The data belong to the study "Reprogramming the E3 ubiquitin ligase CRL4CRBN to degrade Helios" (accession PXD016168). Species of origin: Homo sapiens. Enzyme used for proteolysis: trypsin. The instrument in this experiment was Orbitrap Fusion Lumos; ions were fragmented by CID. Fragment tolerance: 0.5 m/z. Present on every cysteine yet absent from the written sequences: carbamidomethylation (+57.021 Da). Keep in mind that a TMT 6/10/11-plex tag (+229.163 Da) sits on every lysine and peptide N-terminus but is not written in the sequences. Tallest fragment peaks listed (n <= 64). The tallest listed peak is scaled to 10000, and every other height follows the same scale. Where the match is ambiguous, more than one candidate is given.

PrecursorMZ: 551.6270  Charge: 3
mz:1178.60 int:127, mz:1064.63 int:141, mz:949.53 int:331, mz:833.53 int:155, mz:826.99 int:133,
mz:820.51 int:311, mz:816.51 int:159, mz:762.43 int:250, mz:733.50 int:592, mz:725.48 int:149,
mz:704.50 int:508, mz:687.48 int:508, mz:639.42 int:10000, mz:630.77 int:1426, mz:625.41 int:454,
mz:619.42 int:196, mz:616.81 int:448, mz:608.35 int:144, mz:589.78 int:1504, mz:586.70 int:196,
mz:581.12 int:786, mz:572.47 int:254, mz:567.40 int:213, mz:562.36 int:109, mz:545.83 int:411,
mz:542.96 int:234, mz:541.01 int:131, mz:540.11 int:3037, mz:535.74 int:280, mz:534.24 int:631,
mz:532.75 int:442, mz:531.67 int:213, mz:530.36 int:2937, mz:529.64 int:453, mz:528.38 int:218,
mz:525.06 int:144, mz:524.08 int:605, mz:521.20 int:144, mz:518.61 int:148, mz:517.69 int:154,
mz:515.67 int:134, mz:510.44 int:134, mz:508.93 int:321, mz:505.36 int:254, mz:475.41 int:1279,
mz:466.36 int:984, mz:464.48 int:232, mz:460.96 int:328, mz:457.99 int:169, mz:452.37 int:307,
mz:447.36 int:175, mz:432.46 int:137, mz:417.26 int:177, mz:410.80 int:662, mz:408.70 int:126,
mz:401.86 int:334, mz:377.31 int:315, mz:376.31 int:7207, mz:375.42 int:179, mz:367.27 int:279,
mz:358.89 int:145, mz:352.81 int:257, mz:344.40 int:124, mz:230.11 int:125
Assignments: {"376.31": "y1", "589.78": "b8(2+)", "475.41": "y2", "466.36": "b6-18(2+)", "410.80": "b5(2+)", "733.50": "b4", "687.48": "y4-17", "704.50": "y4", "532.75": "b7(2+)", "401.86": "b5-18(2+)", "949.53": "b6", "460.96": "y6(2+)", "508.93": "y7-18(2+)", "377.31": "b1", "820.51": "b5", "352.81": "y4(2+)", "572.47": "y3-17", "505.36": "b2", "833.53": "y5", "1178.60": "b8"}
Candidate: FQNNSEDNVK
Assignment confidence: 99%
PTMs: only the fixed ones; Calculated monoisotopic mass: 1651.8571 Da; Explained intensity: 38%; Measured neutral mass: 1651.859 Da